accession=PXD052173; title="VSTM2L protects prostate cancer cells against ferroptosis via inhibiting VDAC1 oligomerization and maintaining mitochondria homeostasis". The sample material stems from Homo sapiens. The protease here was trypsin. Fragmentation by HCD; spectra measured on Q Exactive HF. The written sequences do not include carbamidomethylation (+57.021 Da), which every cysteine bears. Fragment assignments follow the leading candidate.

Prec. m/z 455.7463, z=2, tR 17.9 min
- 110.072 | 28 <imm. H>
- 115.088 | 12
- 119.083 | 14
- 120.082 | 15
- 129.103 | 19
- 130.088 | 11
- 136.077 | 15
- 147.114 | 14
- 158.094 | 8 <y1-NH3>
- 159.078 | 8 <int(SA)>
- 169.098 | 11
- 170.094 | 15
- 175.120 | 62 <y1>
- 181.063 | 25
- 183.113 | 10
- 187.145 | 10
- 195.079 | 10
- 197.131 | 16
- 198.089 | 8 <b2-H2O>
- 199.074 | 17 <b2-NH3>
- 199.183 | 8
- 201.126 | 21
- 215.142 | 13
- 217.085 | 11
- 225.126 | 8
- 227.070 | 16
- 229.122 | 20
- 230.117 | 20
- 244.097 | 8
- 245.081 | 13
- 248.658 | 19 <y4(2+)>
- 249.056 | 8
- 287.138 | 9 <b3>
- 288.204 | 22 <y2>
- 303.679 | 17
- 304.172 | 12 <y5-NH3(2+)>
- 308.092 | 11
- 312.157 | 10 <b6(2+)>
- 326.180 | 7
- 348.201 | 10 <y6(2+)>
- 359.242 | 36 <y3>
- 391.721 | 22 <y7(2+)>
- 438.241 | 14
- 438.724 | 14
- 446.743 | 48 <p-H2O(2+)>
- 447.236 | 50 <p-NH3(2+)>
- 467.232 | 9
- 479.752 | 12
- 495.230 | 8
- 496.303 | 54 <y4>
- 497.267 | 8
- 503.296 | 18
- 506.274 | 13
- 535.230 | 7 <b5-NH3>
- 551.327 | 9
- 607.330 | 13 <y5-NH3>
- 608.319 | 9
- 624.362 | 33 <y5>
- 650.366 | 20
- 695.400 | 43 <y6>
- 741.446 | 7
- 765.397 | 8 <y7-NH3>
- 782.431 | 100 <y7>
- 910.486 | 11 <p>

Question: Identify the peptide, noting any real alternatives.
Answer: QSAQHALR
Confidence: 99%
Also possible: none in contention

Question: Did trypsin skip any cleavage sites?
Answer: No missed sites.

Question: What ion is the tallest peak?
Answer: That peak, m/z 782.431, is y7: the last 7 residues (SAQHALR), charge 1+.